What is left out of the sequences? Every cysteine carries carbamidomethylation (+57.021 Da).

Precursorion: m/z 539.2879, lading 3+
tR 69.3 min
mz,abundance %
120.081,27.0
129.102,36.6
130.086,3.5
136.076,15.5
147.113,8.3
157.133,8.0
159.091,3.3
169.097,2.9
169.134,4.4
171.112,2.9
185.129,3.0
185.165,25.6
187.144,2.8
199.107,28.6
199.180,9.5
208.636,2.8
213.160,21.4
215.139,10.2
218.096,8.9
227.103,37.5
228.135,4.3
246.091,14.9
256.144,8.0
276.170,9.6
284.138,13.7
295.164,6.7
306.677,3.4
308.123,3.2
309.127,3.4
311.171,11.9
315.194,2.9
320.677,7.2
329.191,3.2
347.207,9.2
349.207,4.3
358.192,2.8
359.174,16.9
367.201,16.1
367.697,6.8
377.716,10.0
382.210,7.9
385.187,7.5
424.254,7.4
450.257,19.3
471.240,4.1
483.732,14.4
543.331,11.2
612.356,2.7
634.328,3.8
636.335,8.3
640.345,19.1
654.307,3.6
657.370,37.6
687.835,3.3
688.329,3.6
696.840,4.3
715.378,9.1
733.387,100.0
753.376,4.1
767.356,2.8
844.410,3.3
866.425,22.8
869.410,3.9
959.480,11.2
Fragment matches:
| m/z | ion |
|---|---|
| 147.113 | y1 |
| 349.207 | y3 |
| 450.257 | y4 |
| 636.335 | y5 |
| 733.387 | y6 |
| 367.201 | y6(2+) |
| 959.480 | y8 |
| 276.170 | b2 |
| 347.207 | b3 |
| 543.331 | b5 |
| 657.370 | b6 |
| 329.191 | b6(2+) |
| 377.716 | b7(2+) |
| 634.328 | b11(2+) |
| 129.102 | y1-H2O |
| 130.086 | y1-NH3 |
| 715.378 | y6-H2O |
| 358.192 | y6-H2O(2+) |
| 844.410 | y7-H2O |
| 471.240 | y8-H2O(2+) |
| 640.345 | b6-NH3 |
| 320.677 | b6-NH3(2+) |
| 169.097 | AP internal |
| 199.107 | PE-CO internal |
| 227.103 | PE internal |
| 256.144 | PW-CO internal |
| 284.138 | PW internal |
| 311.171 | PVN internal |
| 382.210 | APVN internal |
| 385.187 | PWT internal |
| 120.081 | imm(F) |
| 159.091 | imm(W) |
Assignment: FKAPVNPEPWTTTK [0.99]
Chemical formula: C76H114N18O21
Precursor mass error: +0.8 ppm
Explained intensity: 66%
Protein: Carboxylic ester hydrolase (NEMVEDRAFT_v1g31599, A7RN07)
Location: 39-52
Residues whose order the peaks leave open: F1-K2, P4-V5

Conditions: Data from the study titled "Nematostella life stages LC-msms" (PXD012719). Sample origin: Nematostella vectensis. Digestion enzyme: trypsin. Spectra were recorded on Q Exactive using HCD fragmentation.